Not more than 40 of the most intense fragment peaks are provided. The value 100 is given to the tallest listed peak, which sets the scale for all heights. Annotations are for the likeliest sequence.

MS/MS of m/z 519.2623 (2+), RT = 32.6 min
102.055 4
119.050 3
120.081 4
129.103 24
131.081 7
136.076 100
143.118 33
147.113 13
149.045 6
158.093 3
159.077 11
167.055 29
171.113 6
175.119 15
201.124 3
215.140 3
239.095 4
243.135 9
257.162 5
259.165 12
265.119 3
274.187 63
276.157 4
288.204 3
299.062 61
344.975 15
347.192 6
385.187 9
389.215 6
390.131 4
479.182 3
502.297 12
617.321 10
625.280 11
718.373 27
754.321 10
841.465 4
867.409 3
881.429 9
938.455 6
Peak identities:
m/z 147.11: y1+ +K
m/z 276.16: y2+ +E
m/z 347.19: y3+ +A
m/z 625.28: y5+ +YD
m/z 754.32: y6+ +E
m/z 867.41: y7+ +I
m/z 171.11: b2+ +GI
m/z 129.10: y1-H2O+
m/z 143.12: a2+
m/z 102.06: imm(E)
m/z 136.08: imm(Y)
Likeliest peptide: GIIEYDAEK (confidence 0.99)
Modified residues: none
Chemical formula: C46H72N10O17
Intensity explained: 38%
Observed mass: 1036.510 Da
Order not fixed by the main ion series: G1-I2, Y5-D6
Likely interfering peptide: TGYTDIDVR (2+), giving b2+ 159.08, y1+ 175.12, y2+ 274.19, y3+ 389.22, y4+ 502.30, y5+ 617.32, y6+ 718.37, y8+ 938.46

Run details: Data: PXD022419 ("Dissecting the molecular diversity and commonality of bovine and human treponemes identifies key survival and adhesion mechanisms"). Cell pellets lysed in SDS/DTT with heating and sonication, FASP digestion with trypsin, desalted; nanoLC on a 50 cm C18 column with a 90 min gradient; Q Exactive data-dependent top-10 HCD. Experimental condition: organism: Treponema pedis; material: cell pellet. The protease used was trypsin. Recorded on Q Exactive.